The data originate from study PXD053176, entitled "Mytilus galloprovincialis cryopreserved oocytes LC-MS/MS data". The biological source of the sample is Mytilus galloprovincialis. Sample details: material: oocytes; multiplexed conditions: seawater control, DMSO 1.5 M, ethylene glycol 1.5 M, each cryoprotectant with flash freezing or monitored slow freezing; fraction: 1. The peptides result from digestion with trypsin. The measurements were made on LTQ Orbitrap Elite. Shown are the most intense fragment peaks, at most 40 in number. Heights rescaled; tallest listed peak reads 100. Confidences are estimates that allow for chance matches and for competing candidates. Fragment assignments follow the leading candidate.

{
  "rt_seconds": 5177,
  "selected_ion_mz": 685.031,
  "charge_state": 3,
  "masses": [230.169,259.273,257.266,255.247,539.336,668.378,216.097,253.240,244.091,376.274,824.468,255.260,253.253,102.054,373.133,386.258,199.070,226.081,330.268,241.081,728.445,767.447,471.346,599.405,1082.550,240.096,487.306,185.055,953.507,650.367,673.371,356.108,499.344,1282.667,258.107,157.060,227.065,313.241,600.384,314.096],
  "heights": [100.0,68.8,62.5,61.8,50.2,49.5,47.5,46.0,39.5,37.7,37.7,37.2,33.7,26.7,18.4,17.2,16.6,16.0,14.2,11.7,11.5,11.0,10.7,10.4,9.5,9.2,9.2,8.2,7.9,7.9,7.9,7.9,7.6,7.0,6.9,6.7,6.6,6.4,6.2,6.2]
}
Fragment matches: {"y1": 376.274, "y2": 539.336, "y3": 668.378, "y4": 767.447, "y5": 824.468, "y6": 953.507, "y7": 1082.550, "b2": 244.091, "b3": 373.133, "y3-H2O": 650.367, "b2-H2O": 226.081, "b2-NH3": 227.065, "b3-NH3": 356.108, "a2": 216.097, "internal-QLK[TMT6plex]": 599.405, "internal-LK[TMT6plex]E": 600.384, "internal-K[TMT6plex]EEG": 673.371, "internal-EQLK[TMT6plex]": 728.445, "imm E": 102.054, "intact tag": 230.169}
Leading candidate: NEEQLK[TMT6plex]EEGVEYK[TMT6plex] - firm
PTMs: a TMT 6/10/11-plex tag on K6 and a TMT 6/10/11-plex tag on K13
Formula: C84[13C]8H147N19[15N]2O31
Share of listed intensity explained: 53%
Cleavages seen: 9 of 12
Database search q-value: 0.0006
Protein: Dihydrolipoyl dehydrogenase (MGAL_10B044191, A0A8B6DQH5)
Protein positions: 400-412
Order taken from the database: N1-E2, Q4-K6